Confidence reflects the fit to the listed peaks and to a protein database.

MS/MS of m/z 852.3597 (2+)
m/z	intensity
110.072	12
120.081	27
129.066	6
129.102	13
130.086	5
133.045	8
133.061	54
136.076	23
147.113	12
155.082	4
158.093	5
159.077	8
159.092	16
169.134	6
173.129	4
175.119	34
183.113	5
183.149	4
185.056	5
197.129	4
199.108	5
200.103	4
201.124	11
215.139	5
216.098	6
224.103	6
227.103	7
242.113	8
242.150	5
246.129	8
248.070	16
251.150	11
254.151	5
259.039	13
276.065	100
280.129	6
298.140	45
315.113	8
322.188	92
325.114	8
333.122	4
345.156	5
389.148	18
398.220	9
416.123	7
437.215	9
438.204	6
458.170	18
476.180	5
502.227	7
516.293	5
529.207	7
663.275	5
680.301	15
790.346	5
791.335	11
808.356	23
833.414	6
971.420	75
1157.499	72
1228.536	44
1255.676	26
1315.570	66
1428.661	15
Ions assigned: 276.07 b2, 322.19 y2, 971.42 y7, 1157.50 y8, 1315.57 y10, 1228.54 y9, 175.12 y1, 120.08 immonium F, 136.08 immonium Y, 808.36 y6, 458.17 b4-18, 389.15 b3, 159.09 immonium W, 248.07 a2, 680.30 y5, 1428.66 y11, 201.12 internal LS, 791.34 y6-17, 437.22 y3, 159.08 internal SA, 133.05 immonium C(cam), 529.21 b5-18, 183.11 internal LS-18, 345.16 internal SAW, 663.28 y5-17, 158.09 y1-17, 476.18 b4, 790.35 y6-18, 173.13 internal LS-28
Candidate: DC(cam)LSAWYQNEDFR
Probability: 0.99
Chemical formula: C74H102N20O25S
Mass error: +0.2 ppm
Cleavages seen: 10 of 12
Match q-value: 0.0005
Protein's organism: Spodoptera frugiperda

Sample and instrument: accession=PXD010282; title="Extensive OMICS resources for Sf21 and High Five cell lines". Species listed for the study: Spodoptera frugiperda and Trichoplusia ni. Sample conditions: strain: Sf21; material: cells; extract: tryptic peptides, high pH reversed-phase prefractionated; method: MaxQuant Andromeda peak list, HCD FTMS. Digestion was done with trypsin. The peak lists were processed by MaxQuant, which moves fragments of known charge to their 1+ m/z.